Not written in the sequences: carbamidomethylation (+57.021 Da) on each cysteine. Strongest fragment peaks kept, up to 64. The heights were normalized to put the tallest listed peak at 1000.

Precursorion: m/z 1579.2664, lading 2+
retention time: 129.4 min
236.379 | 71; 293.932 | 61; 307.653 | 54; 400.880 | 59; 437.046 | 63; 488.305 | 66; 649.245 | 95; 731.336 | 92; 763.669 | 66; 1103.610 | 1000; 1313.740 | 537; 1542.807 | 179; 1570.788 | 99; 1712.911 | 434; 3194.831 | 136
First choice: QTTDYGFGQSTCVGIGGDPIPGSNFIDILK (confidence 60%) or anything else (confidence 40%)
Measured neutral mass: 3156.518 Da
Marked peaks:
488.305 y4
649.245 b6-17
1103.610 y10
1313.740 y12
1542.807 y15
1712.911 y17

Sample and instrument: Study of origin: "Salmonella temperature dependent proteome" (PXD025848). Source species: Salmonella enterica subsp. enterica serovar Typhimurium str. 14028S. The study examines how Salmonella Typhimurium adapts its proteome to growth outside the host, combining nutrient-rich (LB) or minimal (PCN) medium with growth temperatures from 8 °C to 37 °C. Whole-cell lysates of wild-type cultures at late-log phase were analysed by label-free quantification, with three biological replicates per condition. Each lower temperature was compared with 37 °C in the same medium. Sample details: strain: 14028s (NCTC 12023); genotype: wild type; material: whole cell lysate; treatment: growth temperature 20 °C; medium: LB medium. Proteolysis: trypsin. These spectra were measured on Q Exactive.